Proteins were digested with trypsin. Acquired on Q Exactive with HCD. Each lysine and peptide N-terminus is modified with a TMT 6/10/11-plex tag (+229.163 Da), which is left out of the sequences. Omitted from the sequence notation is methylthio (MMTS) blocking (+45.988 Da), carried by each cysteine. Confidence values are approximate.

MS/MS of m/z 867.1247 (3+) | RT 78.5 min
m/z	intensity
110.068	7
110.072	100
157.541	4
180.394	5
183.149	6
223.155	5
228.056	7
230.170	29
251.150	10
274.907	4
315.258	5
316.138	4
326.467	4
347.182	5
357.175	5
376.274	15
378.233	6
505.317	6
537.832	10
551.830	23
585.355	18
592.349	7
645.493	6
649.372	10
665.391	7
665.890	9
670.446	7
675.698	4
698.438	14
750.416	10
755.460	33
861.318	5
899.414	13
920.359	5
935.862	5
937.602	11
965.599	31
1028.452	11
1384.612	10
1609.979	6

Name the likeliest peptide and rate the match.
{"LGQGIGPIHLNEIECTGSEK": "99%"}

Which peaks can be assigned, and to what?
{"immonium H": 110.072, "IH-CO internal": 223.155, "intact tag": 230.170, "IH internal": 251.150, "a1": 315.258, "LNE internal": 357.175, "y1": 376.274, "y2": 505.317, "b9++": 551.830, "b4": 585.355, "y3": 592.349, "y4": 649.372, "b11++": 665.391, "b11++ 13C": 665.890, "a5": 670.446, "b5": 698.438, "y5": 750.416, "b6": 755.460, "y6": 899.414, "a8": 937.602, "b8": 965.599, "y7": 1028.452, "y10": 1384.612}

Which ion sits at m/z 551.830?
At m/z 551.830: b9++, corresponding to the first 9 residues (LGQGIGPIH), charge 2+.

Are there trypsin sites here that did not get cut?
Count: 0.

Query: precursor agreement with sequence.
Since the calculated m/z is 867.1257, the error works out to -1.1 ppm.

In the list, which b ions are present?
b4, b5, b6, b8, b9 and b11.